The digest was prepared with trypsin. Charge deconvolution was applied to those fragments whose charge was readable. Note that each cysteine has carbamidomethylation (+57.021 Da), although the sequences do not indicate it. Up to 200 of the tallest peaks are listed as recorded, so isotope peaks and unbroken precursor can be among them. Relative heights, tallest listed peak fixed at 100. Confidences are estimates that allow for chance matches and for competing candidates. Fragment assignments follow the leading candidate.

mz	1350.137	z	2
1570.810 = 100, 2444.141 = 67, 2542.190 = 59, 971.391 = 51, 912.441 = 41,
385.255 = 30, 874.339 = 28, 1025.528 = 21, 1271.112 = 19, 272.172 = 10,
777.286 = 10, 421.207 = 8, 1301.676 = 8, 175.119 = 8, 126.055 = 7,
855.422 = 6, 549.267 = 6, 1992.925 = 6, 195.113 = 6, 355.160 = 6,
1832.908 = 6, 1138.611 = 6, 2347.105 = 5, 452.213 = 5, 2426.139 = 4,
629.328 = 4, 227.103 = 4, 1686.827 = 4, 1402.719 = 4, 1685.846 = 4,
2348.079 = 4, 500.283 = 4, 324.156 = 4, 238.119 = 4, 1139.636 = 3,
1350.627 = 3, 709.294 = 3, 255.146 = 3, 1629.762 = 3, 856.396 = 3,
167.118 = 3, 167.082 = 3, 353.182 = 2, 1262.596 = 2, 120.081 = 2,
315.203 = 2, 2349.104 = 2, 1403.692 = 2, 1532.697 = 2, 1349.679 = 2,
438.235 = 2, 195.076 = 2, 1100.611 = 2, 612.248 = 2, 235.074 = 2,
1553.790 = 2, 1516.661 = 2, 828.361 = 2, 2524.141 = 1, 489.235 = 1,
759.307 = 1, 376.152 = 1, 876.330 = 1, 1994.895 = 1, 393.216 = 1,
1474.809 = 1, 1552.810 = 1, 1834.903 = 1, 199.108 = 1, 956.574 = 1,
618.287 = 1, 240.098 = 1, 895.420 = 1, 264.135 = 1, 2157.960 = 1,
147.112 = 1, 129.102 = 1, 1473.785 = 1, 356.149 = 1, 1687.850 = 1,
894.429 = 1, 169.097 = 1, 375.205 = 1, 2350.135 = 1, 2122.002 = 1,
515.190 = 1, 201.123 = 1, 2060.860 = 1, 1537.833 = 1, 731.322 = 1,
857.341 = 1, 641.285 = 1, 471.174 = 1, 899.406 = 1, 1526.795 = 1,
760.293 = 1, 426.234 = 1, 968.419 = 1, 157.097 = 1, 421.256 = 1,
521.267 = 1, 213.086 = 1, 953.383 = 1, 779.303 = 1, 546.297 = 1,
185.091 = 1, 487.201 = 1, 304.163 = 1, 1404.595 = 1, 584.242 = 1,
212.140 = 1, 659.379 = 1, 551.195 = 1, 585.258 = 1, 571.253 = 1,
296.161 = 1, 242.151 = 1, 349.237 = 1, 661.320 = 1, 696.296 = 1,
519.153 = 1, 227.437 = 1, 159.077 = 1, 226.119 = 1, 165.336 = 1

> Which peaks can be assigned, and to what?
y1	175.119
y2	272.172
y3	385.255
y4	500.283
y5	629.328
y7	855.422
y8	912.441
y9	1025.528
y10	1138.611
y11	1301.676
y12	1402.719
y14	1570.810
y15	1685.846
y16	1832.908
y17	1992.925
y20	2347.105
y21	2444.141
y22(2+)	1271.112
b2	159.077
b4	353.182
y2-17	255.146
y8-18	894.429
y8-17	895.420
y14-18	1552.810
y14-17	1553.790
y21-18	2426.139
y22-17(2+)	1262.596
b3-18	238.119
internal SP-28	157.097
internal SP-18	167.082
internal PP-28	167.118
internal PA	169.097
internal SP	185.091
internal PP	195.113
internal PE-28	199.108
internal DP	213.086
internal PE	227.103
internal PPE	324.156
internal PEQ	355.160
internal PPPE	421.207
internal PPEQ	452.213
internal PEED	471.174
internal EEDL	487.201
internal PEQC	515.190
internal PATYI	546.297
internal PPPEQ	549.267
internal QCFD	551.195
internal PPEQC	612.248
internal PATYII	659.379
internal PPPEQC	709.294
internal PEQCFD	777.286
F immonium	120.081

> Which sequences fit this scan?
- ASPPPEQCFDPATYIIGPEEDLPR (99%)

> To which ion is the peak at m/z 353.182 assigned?
Assignment for m/z 353.182: b4, i.e. the first 4 residues (ASPP), charge 1+.

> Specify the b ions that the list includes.
b2 and b4.